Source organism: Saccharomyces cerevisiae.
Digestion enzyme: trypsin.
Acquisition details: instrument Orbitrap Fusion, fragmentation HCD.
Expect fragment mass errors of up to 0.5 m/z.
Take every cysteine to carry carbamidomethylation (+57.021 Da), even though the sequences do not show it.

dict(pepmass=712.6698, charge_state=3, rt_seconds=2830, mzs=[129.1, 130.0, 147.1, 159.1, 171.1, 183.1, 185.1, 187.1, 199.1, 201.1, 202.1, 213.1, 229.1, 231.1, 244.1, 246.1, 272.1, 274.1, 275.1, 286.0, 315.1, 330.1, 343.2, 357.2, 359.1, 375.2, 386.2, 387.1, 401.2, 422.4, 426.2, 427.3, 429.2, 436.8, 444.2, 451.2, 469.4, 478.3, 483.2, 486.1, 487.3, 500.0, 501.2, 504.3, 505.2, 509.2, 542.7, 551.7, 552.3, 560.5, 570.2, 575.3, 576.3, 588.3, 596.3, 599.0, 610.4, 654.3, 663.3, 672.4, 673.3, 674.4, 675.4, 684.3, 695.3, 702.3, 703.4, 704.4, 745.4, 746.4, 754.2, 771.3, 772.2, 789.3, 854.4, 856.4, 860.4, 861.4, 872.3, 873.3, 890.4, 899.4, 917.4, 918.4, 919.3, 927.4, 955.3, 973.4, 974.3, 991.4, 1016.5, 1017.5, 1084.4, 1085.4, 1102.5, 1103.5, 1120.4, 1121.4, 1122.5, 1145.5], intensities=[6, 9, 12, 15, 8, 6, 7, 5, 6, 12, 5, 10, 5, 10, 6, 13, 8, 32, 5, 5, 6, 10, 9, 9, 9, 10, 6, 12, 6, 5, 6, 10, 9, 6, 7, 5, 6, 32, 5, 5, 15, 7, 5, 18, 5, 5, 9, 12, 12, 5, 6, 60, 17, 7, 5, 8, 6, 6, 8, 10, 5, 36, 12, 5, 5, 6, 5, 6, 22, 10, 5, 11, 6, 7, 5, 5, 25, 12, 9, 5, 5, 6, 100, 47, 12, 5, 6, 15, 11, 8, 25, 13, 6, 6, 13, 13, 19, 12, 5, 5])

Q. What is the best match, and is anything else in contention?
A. TGDLGGSNSTTEVGDAVAEEVK
Posterior probability: 99%
Lower-ranked matches: n/a

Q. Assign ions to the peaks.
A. 129.1 (y1-H2O), 130.0 (y1-NH3), 147.1 (y1), 159.1 (b2), 229.1 (y2-NH3), 246.1 (y2 or a3), 274.1 (b3), 357.2 (y3-H2O), 359.1 (a4), 375.2 (y3), 387.1 (b4), 426.2 (b5-H2O), 444.2 (b5), 483.2 (b6-H2O), 487.3 (b11-H2O++ or y4-NH3), 504.3 (y4), 505.2 (y4 13C), 570.2 (b7-H2O), 575.3 (y5), 576.3 (y5 13C), 588.3 (b7), 610.4 (b13++), 674.4 (y6), 675.4 (y6 13C), 684.3 (b8-H2O), 702.3 (b8), 745.4 (y7), 746.4 (y7 13C), 771.3 (b9-H2O), 772.2 (b9-H2O 13C), 789.3 (b9), 860.4 (y8), 861.4 (y8 13C), 872.3 (b10-H2O or b19-H2O++), 890.4 (b10), 917.4 (y9), 918.4 (y9 13C), 973.4 (b11-H2O), 974.3 (b11-H2O 13C), 991.4 (b11), 1016.5 (y10), 1017.5 (y10 13C), 1102.5 (b12-H2O), 1120.4 (b12), 1121.4 (b12 13C), 1145.5 (y11)

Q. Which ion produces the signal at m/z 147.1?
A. The ion y1 gives the peak at m/z 147.1; it corresponds to the last residue (K), charge 1+.

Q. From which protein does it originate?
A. 3-isopropylmalate dehydrogenase (LEU2, P04173), residues 339 to 360.

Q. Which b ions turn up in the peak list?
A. b2, b3, b4, b5, b7, b8, b9, b10, b11, b12 and b13.

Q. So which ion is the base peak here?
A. Identity of m/z 917.4: y9 - the last 9 residues (GDAVAEEVK), charge 1+.